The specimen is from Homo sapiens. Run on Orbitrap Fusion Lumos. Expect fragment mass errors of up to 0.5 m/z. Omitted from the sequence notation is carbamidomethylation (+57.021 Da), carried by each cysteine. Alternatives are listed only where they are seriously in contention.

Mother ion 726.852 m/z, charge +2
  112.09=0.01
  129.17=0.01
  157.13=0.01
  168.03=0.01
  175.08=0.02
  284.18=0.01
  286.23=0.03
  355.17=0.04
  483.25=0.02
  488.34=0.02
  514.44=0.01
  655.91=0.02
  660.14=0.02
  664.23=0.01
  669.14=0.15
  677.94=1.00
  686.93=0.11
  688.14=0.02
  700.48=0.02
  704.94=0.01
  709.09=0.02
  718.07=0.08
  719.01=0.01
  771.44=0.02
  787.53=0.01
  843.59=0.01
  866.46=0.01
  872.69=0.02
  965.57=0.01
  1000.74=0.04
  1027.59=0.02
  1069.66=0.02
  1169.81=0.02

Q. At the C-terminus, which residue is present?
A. It is arginine (R).

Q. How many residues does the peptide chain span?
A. Number of residues: 12.

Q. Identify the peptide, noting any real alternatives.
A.
1) RES[+79.9663]QTALVANQR | 98%

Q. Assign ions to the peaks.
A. {"y(1)": 175.08, "b(3)-98": 355.17, "b(4)-98": 483.25, "y(4)": 488.34, "prec-98^2": 677.94, "prec-18^2": 718.07, "b(7)": 866.46, "y(8)": 872.69, "y(9)": 1000.74, "y(10)-98": 1069.66}

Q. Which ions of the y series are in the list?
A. y1, y4, y8 and y9.

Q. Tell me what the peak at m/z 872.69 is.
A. m/z 872.69 is due to y(8), that is, the last 8 residues (TALVANQR), charge 1+.

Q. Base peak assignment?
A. Identity of m/z 677.94: prec-98^2 - the whole peptide after loss of phosphoric acid.

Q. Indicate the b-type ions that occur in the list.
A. b7.